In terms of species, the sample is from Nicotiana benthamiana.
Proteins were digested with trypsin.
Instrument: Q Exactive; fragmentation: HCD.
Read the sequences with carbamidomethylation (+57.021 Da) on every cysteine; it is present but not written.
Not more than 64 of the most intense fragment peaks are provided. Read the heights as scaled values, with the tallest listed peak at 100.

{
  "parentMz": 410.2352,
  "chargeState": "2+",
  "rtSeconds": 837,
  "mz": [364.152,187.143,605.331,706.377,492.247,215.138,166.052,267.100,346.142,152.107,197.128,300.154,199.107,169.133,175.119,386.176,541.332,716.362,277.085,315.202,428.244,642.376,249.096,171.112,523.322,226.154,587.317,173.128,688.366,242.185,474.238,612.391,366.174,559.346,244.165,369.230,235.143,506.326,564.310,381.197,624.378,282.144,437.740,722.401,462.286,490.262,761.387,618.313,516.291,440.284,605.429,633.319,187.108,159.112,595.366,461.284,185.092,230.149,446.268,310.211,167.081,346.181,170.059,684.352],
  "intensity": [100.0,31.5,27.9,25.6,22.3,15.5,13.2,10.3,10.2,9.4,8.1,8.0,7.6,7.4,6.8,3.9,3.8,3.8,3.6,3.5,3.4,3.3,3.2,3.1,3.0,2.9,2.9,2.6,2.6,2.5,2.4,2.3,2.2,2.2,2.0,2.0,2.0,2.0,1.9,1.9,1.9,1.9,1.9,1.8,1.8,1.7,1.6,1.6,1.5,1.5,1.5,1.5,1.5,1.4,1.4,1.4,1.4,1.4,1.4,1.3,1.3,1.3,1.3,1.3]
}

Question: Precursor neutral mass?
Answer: Neutral mass: 818.456 Da; formula: (m/z − 1.00728) × 2.

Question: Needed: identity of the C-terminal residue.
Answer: Methionine, written M.

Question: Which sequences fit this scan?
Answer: LTLKPTM[Oxidation]
Probability correct: 0.99

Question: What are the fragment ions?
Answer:
- 166.052: y(1)
- 171.112: int. PT-CO
- 187.143: a(2)
- 197.128: b(2)-H2O
- 199.107: int. PT
- 215.138: b(2)
- 226.154: int. KP
- 242.185: int. LK
- 267.100: y(2)
- 300.154: y(3)-CH4SO
- 310.211: b(3)-H2O
- 346.142: y(3)-H2O
- 364.152: y(3)
- 440.284: int. TLKP
- 474.238: y(4)-H2O
- 492.247: y(4)
- 541.332: y(5)-CH4SO
- 587.317: y(5)-H2O
- 605.331: y(5)
- 642.376: y(6)-CH4SO
- 688.366: y(6)-H2O
- 706.377: y(6)

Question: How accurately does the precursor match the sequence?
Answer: The calculated value is m/z 410.2359, and the resulting error is -1.6 ppm.

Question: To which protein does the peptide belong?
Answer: Catalase isozyme 1 (CAT-1, P49319, Nicotiana tabacum), residues 486 to 492 (shared; other genes: 2).

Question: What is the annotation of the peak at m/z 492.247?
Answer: That peak, m/z 492.247, is y(4): the last 4 residues (KPTM), charge 1+.

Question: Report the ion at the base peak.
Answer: The m/z 364.152 peak is y(3), meaning the last 3 residues (PTM), charge 1+.